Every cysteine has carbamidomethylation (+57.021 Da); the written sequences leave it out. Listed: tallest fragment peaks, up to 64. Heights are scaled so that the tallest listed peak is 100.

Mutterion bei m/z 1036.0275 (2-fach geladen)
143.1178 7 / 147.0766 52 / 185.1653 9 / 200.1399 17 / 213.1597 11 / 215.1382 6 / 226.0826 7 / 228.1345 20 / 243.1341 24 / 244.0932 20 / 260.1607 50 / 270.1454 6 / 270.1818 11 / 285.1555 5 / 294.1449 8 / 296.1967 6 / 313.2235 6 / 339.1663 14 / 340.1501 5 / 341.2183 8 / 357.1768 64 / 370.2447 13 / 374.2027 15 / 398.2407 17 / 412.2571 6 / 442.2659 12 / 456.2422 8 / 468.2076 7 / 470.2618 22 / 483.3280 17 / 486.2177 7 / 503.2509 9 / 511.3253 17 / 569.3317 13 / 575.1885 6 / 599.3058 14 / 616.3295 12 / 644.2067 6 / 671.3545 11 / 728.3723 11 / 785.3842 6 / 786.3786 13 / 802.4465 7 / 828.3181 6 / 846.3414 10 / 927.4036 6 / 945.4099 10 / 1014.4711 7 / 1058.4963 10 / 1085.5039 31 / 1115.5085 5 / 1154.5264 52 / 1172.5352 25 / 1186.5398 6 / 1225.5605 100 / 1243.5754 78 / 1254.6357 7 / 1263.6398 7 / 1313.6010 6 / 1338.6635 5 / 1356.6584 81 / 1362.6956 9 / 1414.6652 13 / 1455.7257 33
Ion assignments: 147.0766: y1 +Q, 260.1607: y2 +L, 374.2027: y3 +N, 503.2509: y4 +E, 616.3295: y5 +I, 270.1818: b3 +IGV, 341.2183: b4 +A, 398.2407: b5 +G, 511.3253: b6 +I, 671.3545: b7 +C, 786.3786: b8 +N(deam), 1014.4711: b12, 1085.5039: b13 +A, 1172.5352: b14 +S, 1243.5754: b15 +A, 1356.6584: b16 +L, 1455.7257: b17 +V, 243.1341: y2-NH3, 357.1768: y3-NH3, 486.2177: y4-NH3, 599.3058: y5-NH3, 1154.5264: b14-H2O, 1225.5605: b15-H2O, 143.1178: a2, 313.2235: a4, 370.2447: a5, 483.3280: a6, 185.1653: int. LV-CO, 200.1399: int. NL-CO, 213.1597: int. LV, 226.0826: int. EN-H2O, 228.1345: int. NL, 244.0932: int. EN, 285.1555: int. GVAG, 456.2422: int. VIEN, 470.2618: int. IENL
Candidates:
  IGVAGICN(deam)GGGGASALVIENLQ (98%)
Modified residues: deamidation on N8
Error: -0.5 ppm
Share of listed intensity explained: 80%
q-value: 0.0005
Species: Verticillium dahliae

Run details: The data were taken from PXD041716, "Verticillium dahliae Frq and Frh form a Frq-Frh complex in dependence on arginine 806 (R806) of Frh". The sample originates from Verticillium dahliae JR2. Mycelia grown 2 days in simulated xylem medium in light; GFP-trap pull-down; chloroform-methanol extraction; trypsin digestion with RapiGest; StageTip cleanup; LC-MS/MS on Q Exactive HF (HCD); MaxQuant/Perseus label-free analysis. The proteins had been digested by trypsin. Note that the instrument was Q Exactive HF. Note that fragments of known charge are reported as if singly charged.